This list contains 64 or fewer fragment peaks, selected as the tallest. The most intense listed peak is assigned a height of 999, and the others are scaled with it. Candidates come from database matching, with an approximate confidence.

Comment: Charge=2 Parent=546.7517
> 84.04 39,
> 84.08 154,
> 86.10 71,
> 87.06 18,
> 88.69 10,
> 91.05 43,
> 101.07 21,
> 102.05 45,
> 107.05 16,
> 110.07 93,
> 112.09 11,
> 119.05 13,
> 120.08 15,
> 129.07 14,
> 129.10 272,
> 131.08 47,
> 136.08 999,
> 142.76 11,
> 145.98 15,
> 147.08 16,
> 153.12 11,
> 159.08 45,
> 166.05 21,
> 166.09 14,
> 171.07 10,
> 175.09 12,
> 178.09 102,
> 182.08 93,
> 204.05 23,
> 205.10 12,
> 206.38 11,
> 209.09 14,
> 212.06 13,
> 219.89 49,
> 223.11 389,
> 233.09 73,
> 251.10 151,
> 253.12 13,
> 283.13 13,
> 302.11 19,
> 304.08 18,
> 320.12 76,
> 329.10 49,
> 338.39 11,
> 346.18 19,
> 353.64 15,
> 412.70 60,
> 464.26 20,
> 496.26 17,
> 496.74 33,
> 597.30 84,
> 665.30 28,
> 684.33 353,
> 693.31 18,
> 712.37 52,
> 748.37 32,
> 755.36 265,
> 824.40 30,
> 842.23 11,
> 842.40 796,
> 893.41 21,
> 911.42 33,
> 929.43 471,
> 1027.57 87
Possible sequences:
1. YSSASTRGTY | 0.99
Mods: none
Molecular formula: C46H69N13O18
Monoisotopic mass: 1091.4884 Da
Precursor mass error: +0.5 ppm
Bond coverage: 8 of 9
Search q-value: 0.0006
Protein: Golgin subfamily A member 3 (GOLGA3, Q08378)
Residues: 320-329
Precursor neutral mass: 1091.489 Da
Residues the ladder does not order: R7-G8
Fragment assignments:
  112.09 imm(R-NH3)
  131.08 internal SA-CO
  136.08 imm(Y)
  159.08 internal SA
  182.08 y1
  223.11 a2
  233.09 b2-H2O
  251.10 b2
  283.13 y2
  320.12 b3-H2O
  412.70 y8-H2O++
  496.26 y4
  597.30 y5
  684.33 y6
  755.36 y7
  824.40 y8-H2O
  842.40 y8
  893.41 b9-H2O
  911.42 b9
  929.43 y9

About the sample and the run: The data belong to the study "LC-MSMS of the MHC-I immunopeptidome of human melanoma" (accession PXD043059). The specimen is from Homo sapiens. Recorded for this sample: extract: MHC class I immunoprecipitated peptides. Sample preparation did not include digestion with a protease. Recorded on orbitrap.